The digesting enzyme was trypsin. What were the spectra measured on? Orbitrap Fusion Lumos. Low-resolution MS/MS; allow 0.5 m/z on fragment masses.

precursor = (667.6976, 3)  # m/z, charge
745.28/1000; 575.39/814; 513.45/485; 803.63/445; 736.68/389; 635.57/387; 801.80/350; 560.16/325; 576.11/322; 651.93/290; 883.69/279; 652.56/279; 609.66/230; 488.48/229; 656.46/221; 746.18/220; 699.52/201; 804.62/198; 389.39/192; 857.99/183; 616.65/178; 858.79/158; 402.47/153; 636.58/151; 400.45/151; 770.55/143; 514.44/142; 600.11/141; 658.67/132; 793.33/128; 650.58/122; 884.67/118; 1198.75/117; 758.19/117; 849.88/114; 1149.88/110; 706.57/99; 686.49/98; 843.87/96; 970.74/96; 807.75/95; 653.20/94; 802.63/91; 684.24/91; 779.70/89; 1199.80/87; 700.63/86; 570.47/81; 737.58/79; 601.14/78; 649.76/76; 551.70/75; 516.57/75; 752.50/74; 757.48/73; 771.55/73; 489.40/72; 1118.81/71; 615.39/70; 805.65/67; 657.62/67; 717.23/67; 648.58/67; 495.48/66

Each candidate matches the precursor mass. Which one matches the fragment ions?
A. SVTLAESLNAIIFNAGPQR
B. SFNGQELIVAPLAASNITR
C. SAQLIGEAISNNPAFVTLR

SAQLIGEAISNNPAFVTLR, choice C. In terms of matched b and y ions, the counts are 5 for A, 2 for B and 22 for C.

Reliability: 99%
Ion assignments: y3 at 389.39 | y4 at 488.48 | y5 at 635.57 | y6 at 706.57 | y7 at 803.63 | y7++ at 402.47 | y9++ at 516.57 | y10 at 1118.81 | y10++ at 560.16 | y11++ at 616.65 | y12++ at 651.93 | y14++ at 745.28 | y15++ at 801.80 | b4 at 400.45 | b5 at 513.45 | b6 at 570.47 | b7 at 699.52 | b8 at 770.55 | b9 at 883.69 | b10 at 970.74 | b12 at 1198.75 | b12++ at 600.11 | b13++ at 648.58 | b14++ at 684.24 | b15++ at 757.48 | b5-H2O at 495.48 | b8-H2O at 752.50 | y4 13C at 489.40 | b5 13C at 514.44 | y5 13C at 636.58 | b7 13C at 700.63 | b8 13C at 771.55 | y7 13C at 804.62 | b9 13C at 884.67 | b12 13C at 1199.80